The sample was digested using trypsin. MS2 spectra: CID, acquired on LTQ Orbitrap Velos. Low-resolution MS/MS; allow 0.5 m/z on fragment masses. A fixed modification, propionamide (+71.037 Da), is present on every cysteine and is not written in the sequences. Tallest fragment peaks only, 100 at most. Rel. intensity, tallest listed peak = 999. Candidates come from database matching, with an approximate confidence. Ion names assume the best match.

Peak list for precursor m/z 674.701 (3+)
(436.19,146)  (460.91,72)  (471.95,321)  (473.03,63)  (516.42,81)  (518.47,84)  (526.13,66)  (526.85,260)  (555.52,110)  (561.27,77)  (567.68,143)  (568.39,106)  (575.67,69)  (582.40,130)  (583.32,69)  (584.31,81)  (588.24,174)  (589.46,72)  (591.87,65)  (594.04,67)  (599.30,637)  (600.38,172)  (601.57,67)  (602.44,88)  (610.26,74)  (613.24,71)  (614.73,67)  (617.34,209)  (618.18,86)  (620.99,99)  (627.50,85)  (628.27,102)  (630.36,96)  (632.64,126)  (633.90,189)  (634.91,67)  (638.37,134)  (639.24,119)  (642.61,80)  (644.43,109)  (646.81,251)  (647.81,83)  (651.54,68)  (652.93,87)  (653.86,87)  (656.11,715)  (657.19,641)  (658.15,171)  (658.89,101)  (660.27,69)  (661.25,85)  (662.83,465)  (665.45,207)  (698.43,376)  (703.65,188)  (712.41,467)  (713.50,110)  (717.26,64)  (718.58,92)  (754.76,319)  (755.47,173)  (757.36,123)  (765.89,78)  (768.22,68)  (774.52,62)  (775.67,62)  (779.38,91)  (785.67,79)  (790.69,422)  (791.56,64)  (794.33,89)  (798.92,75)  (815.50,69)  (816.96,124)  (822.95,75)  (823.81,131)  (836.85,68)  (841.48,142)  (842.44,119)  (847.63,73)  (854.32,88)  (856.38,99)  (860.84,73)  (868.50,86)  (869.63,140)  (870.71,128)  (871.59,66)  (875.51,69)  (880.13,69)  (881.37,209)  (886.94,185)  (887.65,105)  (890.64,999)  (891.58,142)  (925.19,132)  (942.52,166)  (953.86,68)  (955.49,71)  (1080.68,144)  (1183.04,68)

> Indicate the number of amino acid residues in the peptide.
It has 17 residues.

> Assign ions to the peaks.
  436.19 y3+
  471.95 y7++
  599.30 y4+
  600.38 y4+ isotope
  656.11 b12++
  698.43 y11++
  712.41 y5+
  713.50 y5+ isotope
  754.76 y12++
  755.47 b7+
  790.69 y13++
  841.48 y6+
  890.64 y15++
  942.52 y7+
  1080.68 b10+

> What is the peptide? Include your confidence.
LESLALKDPLTEIYNFR
How sure: 99%
Could also be: none close

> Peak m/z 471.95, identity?
mz=471.95; ion=y7++; description=the last 7 residues (TEIYNFR), charge 2+

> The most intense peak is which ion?
Peak m/z 890.64 -> y15++: the last 15 residues (SLALKDPLTEIYNFR), charge 2+.

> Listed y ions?
y3, y4, y5, y6, y7, y11, y12, y13 and y15.

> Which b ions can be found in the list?
b7, b10 and b12.